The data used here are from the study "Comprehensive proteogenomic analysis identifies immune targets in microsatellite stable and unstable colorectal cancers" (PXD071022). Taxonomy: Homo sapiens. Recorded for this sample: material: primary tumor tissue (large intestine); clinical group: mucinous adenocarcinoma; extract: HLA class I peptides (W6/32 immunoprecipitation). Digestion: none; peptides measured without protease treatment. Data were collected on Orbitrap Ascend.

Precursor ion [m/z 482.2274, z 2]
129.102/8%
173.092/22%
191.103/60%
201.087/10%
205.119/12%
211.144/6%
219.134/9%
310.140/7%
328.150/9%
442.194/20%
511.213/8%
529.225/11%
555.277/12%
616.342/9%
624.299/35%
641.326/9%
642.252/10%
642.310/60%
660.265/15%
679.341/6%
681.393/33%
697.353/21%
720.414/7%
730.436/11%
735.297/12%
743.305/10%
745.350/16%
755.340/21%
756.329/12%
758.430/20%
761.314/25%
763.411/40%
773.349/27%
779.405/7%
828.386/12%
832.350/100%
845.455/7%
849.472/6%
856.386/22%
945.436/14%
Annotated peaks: 191.103 -> y2 +TA | 211.144 -> b2 +IP | 555.277 -> b5 +TEN | 642.310 -> b6 +S | 773.349 -> b7 +M | 173.092 -> y2-H2O | 735.297 -> y7-H2O | 832.350 -> y8-H2O | 624.299 -> b6-H2O | 755.340 -> b7-H2O | 756.329 -> b7-NH3 | 856.386 -> b8-H2O | 745.350 -> a7 | 310.140 -> PTE-H2O internal | 328.150 -> PTE internal | 442.194 -> PTEN internal | 529.225 -> PTENS internal | 660.265 -> PTENSM internal
Best match: IPTENSMTA (almost certain, 99%)
Chemical formula: C39H66N10O16S
Error: +2.4 ppm
Precursor neutral mass: 962.440 Da
Order not fixed by the main ion series: I1-P2, T3-N5, T8-A9